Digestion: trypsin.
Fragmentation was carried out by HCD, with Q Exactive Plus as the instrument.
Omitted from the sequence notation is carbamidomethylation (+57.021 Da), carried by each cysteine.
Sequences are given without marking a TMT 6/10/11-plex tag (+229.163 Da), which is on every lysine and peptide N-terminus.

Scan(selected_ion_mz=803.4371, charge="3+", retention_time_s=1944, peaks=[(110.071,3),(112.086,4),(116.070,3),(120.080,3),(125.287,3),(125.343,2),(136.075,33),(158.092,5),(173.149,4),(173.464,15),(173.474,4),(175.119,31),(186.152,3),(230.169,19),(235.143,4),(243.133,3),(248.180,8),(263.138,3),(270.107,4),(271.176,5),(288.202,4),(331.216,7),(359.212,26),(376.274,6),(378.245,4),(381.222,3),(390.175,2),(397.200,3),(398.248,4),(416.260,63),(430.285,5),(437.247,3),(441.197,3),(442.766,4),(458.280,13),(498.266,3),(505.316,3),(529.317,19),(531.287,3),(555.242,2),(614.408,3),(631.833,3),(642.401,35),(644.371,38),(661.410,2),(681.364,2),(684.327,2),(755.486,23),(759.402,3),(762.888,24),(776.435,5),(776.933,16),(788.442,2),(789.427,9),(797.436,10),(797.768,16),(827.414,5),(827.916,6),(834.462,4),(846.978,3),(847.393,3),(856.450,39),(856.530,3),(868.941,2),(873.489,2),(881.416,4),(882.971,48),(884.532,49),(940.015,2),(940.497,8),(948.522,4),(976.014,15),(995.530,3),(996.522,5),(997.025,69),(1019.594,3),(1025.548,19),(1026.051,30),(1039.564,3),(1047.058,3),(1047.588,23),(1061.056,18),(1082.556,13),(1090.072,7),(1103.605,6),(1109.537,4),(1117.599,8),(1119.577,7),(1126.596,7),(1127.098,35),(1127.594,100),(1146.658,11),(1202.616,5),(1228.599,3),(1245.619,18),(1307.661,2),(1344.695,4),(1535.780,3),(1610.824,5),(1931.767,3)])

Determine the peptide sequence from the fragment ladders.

The neutral mass of the precursor (m/z 803.4371, 3+) is 2407.289 Da.

Here is the y series, read from the C-terminus and starting from water plus a proton (19.018):
y1 175.119: +156.101 = R
y2 288.202: +113.083 = L/I
y3 416.260: +128.058 = Q
y4 531.287: +115.027 = D
y5 644.371: +113.084 = L/I
y6 759.402: +115.031 = D
y7 856.450: +97.048 = P
Interval from the last y ion to the full peptide (MH+): 1551.85 = a gap that this step does not resolve

We read the b series from the N-terminus, starting from a proton (1.007):
b1 359.212: +358.205 = E with the terminal +229.16
b2 458.280: +99.068 = V
b3 529.317: +71.037 = A
b4 642.401: +113.084 = L/I
b5 755.486: +113.085 = L/I
b6 884.532: +129.046 = E
b7 1047.588: +163.056 = Y
b8 1146.658: +99.070 = V

The complement of y 856.450 lies 406.20 from b 1146.658: a gap that this step does not resolve

The steps fix EVALLEYV<gap 406.20>PDLDQLR, where a mass stands for residues that they leave open. Read L as L or I.

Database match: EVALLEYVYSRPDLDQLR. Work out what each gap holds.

Gap 406.20 -> YSR (406.196)
Whole peptide: calculated 2407.295 Da, measured 2407.289.

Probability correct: 0.99
Fragment ions:
y1	175.119
y2	288.202
y3	416.260
y4	531.287
y5	644.371
y6	759.402
y7	856.450
y10^2	631.833
y11^2	681.364
y12^2	762.888
y13^2	827.414
y15^2	940.497
y16^2	976.014
y17^2	1025.548
b1	359.212
b2	458.280
b3	529.317
b4	642.401
b5	755.486
b6	884.532
b7	1047.588
b8	1146.658
b11^2	776.933
b13^2	882.971
b15^2	997.025
b16^2	1061.056
b17^2	1117.599
y1-NH3	158.092
y2-NH3	271.176
y3-H2O	398.248
y8-NH3	995.530
y8-NH3^2	498.266
y9-NH3	1082.556
y10-NH3	1245.619
y11-NH3	1344.695
a1	331.216
a2	430.285
a4	614.408
a6	856.530
a7	1019.594
parent-H2O^3	797.436
parent-NH3^3	797.768
internal-YV-CO	235.143
internal-LE	243.133
internal-YV	263.138
internal-PDLD	441.197
internal-EYVY	555.242
R-NH3 immonium	112.086
Y immonium	136.075
cleaved tag	230.169
y13^2 isotope	827.916
y17^2 isotope	1026.051